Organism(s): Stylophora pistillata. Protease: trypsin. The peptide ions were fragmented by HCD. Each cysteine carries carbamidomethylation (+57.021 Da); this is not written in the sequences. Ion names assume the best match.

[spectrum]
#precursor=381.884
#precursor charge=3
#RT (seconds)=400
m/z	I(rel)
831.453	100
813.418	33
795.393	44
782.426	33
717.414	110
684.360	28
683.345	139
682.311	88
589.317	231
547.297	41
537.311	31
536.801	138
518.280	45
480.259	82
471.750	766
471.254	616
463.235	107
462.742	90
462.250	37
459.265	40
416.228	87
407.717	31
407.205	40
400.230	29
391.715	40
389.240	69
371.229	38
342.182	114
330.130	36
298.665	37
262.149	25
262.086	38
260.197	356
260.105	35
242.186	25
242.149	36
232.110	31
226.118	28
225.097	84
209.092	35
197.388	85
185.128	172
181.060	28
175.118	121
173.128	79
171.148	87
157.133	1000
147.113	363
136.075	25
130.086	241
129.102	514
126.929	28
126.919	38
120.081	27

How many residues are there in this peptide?
It has 10 residues.

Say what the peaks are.
* 147.113 = y(1)
* 260.197 = y(2)
* 389.240 = y(3)
* 518.280 = y(4)
* 589.317 = y(5)
* 717.414 = y(6)
* 831.453 = y(7)
* 416.228 = y(7)++
* 480.259 = y(8)++
* 536.801 = y(9)++
* 185.128 = b(2)
* 129.102 = y(1)-H2O
* 130.086 = y(1)-NH3
* 242.186 = y(2)-H2O
* 371.229 = y(3)-H2O
* 407.717 = y(7)-NH3++
* 471.254 = y(8)-H2O++
* 471.750 = y(8)-NH3++
* 537.311 = b(5)-H2O
* 157.133 = a(2)
* 242.149 = internal LQ
* 330.130 = internal AEE

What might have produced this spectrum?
{"ALQNKAEELK": "almost certain"}

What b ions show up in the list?
b2.

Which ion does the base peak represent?
m/z 157.133 is labelled a(2), which refers to the first 2 residues (AL), charge 1+, minus CO.

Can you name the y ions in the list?
y1, y2, y3, y4, y5, y6, y7, y8 and y9.

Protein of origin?
Large ribosomal subunit protein uL13 (RPL13A, A0A2B4T1K0), residues 181 to 190.